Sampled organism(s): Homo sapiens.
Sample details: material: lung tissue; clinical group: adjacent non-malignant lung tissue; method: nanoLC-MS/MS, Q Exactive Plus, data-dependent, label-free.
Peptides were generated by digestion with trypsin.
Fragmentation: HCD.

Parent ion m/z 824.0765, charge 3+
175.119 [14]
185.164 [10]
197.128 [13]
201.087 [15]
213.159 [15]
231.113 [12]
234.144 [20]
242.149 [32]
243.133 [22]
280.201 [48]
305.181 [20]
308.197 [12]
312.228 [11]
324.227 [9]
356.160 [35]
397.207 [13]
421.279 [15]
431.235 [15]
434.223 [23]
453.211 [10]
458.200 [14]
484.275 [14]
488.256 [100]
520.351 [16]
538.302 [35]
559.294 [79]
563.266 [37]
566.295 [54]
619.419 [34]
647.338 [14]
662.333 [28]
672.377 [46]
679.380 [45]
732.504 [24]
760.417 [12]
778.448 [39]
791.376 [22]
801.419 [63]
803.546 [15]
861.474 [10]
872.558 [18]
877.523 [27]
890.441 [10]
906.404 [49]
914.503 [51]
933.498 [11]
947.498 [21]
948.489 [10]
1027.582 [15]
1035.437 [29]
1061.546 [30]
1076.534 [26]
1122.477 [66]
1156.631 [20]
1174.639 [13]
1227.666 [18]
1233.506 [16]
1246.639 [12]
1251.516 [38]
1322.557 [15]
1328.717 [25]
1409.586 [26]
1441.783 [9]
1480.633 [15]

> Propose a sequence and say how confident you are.
[Gln->pyro-Glu]-QFPPILVVLASAESEDEVEEASK
Conf.: very strong, 99%

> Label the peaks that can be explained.
y2+ = 234.144 | y3+ = 305.181 | y4+ = 434.223 | y5+ = 563.266 | y6+ = 662.333 | y7+ = 791.376 | y8+ = 906.404 | y9+ = 1035.437 | y10+ = 1122.477 | y11+ = 1251.516 | y12+ = 1322.557 | y13+ = 1409.586 | y14+ = 1480.633 | b3+ = 356.160 | b4+ = 453.211 | b5+ = 566.295 | b6+ = 679.380 | b7+ = 778.448 | b8+ = 877.523 | y11-H2O+ = 1233.506 | a2+ = 231.113 | a5+ = 538.302 | int PPI = 308.197 | int LVV = 312.228 | int PIL = 324.227 | int PPIL = 421.279 | int PPILV = 520.351 | int PPILVV = 619.419

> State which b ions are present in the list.
b3, b4, b5, b6, b7 and b8.

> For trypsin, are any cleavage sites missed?
Zero.

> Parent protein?
Collagen alpha-5(VI) chain (COL6A5, A8TX70), residues 133 to 155.